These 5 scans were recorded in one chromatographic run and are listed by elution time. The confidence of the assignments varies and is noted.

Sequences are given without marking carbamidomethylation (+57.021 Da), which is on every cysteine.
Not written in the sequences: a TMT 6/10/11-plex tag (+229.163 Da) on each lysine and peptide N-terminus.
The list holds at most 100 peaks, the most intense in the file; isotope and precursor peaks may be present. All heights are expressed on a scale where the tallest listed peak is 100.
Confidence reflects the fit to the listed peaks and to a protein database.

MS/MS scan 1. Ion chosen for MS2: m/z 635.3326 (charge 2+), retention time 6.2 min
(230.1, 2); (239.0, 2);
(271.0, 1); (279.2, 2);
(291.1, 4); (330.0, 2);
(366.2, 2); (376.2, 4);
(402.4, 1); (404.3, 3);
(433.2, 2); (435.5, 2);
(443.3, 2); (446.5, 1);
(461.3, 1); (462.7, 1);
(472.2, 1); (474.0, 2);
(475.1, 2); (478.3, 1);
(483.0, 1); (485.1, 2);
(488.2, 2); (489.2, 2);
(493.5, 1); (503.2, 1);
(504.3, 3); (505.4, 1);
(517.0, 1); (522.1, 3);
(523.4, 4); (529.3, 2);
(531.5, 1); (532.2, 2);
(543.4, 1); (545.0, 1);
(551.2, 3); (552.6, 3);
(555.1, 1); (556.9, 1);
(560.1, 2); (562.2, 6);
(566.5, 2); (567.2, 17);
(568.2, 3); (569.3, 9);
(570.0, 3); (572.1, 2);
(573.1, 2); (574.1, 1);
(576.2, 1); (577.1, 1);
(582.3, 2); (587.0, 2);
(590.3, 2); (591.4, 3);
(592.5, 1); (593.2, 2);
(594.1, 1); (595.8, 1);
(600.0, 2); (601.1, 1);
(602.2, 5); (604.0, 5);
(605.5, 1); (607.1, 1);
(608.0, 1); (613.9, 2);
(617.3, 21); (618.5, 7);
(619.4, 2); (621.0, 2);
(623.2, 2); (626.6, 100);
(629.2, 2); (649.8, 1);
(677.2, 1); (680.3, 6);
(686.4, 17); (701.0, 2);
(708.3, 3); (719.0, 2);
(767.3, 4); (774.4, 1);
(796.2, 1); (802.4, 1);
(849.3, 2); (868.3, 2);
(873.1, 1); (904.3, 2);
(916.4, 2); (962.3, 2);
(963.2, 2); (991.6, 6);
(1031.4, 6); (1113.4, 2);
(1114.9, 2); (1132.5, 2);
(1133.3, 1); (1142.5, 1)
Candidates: none found

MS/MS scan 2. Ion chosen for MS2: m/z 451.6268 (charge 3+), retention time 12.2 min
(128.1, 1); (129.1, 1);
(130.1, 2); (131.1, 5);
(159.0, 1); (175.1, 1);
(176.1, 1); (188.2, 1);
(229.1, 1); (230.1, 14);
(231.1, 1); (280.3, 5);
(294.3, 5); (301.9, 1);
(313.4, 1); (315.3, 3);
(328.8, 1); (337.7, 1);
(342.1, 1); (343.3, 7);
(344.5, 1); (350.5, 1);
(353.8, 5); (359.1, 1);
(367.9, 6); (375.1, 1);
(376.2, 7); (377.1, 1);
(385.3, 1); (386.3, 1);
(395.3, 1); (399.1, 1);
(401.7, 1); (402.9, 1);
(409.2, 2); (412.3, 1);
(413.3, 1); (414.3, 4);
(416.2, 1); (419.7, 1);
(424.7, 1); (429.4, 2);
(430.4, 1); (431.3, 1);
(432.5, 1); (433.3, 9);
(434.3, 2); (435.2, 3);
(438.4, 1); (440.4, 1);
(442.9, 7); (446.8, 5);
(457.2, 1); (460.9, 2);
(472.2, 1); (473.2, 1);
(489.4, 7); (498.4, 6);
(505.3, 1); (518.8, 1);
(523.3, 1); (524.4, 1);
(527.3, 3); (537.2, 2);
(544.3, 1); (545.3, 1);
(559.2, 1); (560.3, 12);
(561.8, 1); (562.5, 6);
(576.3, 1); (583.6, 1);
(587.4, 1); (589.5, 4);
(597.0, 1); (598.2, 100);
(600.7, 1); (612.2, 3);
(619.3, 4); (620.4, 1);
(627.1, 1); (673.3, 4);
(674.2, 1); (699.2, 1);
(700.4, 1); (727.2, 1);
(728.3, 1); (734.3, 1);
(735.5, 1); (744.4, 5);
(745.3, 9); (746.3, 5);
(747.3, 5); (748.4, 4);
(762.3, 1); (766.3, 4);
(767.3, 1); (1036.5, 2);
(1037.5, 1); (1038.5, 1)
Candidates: no reliable match

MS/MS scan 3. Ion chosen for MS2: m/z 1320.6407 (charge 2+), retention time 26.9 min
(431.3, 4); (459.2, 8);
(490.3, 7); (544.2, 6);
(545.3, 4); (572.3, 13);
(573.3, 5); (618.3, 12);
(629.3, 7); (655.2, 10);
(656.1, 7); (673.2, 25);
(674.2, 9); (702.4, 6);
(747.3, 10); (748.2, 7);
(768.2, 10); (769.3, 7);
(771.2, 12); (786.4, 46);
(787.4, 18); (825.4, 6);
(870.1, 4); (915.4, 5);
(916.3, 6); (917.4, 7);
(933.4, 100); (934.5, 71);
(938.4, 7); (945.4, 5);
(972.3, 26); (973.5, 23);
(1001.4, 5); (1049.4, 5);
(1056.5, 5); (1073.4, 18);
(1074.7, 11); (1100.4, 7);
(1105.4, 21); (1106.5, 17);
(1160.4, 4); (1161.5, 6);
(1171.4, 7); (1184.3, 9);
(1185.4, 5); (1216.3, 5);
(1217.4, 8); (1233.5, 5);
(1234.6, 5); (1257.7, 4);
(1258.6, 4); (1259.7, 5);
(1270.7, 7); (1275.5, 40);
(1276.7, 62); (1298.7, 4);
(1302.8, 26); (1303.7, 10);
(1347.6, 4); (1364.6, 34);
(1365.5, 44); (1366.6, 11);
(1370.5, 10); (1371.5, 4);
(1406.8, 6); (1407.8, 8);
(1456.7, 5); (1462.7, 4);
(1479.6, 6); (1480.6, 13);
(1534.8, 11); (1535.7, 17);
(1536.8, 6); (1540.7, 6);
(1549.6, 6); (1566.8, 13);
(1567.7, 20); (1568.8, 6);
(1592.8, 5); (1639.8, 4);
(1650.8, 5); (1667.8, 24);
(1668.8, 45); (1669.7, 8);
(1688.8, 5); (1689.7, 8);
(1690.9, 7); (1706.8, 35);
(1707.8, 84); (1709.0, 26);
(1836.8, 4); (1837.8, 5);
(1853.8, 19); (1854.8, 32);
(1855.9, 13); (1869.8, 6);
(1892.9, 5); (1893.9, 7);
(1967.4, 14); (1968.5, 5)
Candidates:
1. DNLTLWTSDMQGDGEEQNK selected as M+1 (0.90)
Modifications: only the fixed ones
Peaks accounted for:
- 431.3: a2
- 459.2: b2
- 490.3: y2
- 544.2: a3
- 572.3: b3
- 573.3: b3 isotope
- 618.3: y3
- 655.2: b4-H2O
- 673.2: b4
- 674.2: b4 isotope
- 747.3: y4
- 768.2: b5-H2O
- 786.4: b5
- 787.4: b5 isotope
- 915.4: y6-H2O
- 916.3: y6-NH3
- 933.4: y6
- 934.5: y6 isotope
- 972.3: b6
- 1056.5: b7-NH3
- 1073.4: b7
- 1105.4: y8
- 1106.5: y8 isotope
- 1160.4: b8
- 1233.5: y9
- 1258.6: b9-NH3
- 1275.5: b9
- 1347.6: y10-NH3
- 1364.6: y10
- 1479.6: y11
- 1534.8: b11
- 1549.6: y12-NH3
- 1566.8: y12
- 1667.8: y13
- 1688.8: b13-H2O
- 1689.7: b13-NH3
- 1706.8: b13
- 1836.8: y14-NH3
- 1837.8: y14-NH3 isotope
- 1853.8: y14
- 1892.9: b15
- 1893.9: b15 isotope

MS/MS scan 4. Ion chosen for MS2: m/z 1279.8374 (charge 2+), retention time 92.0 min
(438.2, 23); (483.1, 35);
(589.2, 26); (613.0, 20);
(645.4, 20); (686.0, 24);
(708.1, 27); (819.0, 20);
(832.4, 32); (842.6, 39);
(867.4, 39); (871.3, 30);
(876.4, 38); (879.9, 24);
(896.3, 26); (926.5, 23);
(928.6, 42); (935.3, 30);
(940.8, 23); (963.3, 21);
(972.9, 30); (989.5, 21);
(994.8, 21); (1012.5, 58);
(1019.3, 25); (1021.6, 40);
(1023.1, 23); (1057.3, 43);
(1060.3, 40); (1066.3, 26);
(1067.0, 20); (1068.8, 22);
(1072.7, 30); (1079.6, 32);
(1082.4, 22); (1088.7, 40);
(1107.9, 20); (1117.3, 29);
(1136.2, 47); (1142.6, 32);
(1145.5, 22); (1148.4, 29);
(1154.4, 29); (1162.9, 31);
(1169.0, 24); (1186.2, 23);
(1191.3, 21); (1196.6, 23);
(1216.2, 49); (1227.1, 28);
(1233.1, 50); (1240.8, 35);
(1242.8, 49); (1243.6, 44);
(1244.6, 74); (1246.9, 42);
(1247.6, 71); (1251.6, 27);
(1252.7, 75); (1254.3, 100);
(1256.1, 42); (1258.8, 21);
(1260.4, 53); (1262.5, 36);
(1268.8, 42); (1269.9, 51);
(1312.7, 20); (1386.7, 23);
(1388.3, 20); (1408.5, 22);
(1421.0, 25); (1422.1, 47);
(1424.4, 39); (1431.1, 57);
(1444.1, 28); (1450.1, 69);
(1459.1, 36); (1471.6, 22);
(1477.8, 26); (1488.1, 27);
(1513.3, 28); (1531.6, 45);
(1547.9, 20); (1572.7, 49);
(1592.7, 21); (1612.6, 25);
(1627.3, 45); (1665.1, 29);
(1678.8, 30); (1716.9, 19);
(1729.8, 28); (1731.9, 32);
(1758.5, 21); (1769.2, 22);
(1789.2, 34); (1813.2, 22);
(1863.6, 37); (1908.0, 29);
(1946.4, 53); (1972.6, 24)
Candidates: no reliable match

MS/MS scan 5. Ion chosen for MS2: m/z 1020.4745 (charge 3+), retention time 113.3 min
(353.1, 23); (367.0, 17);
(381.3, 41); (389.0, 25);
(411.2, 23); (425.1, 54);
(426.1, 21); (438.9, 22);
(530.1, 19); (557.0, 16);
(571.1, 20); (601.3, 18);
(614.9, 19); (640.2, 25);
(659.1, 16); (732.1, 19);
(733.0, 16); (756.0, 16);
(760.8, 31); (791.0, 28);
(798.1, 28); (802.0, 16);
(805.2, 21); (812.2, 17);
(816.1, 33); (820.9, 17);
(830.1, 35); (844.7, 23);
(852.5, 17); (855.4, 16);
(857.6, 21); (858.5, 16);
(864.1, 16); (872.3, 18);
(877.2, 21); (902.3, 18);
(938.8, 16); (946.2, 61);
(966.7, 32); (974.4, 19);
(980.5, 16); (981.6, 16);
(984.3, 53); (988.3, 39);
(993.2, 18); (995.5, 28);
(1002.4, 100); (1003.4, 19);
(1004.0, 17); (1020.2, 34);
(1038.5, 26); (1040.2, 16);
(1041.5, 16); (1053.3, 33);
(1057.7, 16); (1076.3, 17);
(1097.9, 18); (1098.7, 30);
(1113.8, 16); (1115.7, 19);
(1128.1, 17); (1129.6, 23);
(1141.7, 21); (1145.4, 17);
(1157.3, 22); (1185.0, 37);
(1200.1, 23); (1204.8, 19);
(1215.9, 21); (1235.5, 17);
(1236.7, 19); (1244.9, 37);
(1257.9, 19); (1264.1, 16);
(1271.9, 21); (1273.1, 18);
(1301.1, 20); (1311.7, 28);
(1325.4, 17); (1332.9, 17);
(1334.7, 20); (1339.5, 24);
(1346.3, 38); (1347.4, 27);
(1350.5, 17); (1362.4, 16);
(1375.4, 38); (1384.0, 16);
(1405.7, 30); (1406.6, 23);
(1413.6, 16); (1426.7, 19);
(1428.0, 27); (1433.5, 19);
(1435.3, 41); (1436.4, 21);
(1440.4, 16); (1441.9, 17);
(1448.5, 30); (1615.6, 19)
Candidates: none found

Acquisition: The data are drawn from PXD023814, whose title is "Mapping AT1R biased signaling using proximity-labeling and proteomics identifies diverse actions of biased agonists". In terms of species, the sample is from Homo sapiens. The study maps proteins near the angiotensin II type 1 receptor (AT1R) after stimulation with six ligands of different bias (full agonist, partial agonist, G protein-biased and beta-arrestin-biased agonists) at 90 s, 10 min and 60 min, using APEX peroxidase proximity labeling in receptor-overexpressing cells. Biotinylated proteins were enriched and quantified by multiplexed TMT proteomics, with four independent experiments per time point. Sample conditions: material: cells (streptavidin-enriched proximity-labeled proteins); genotype: doxycycline-inducible AT1R-APEX overexpression; extract: biotin-streptavidin enrichment; method: TMT multiplexed labeling, Orbitrap. Protease for the digest: trypsin. The experiment used CID for fragmentation. Fragment m/z values are accurate only to about 0.5.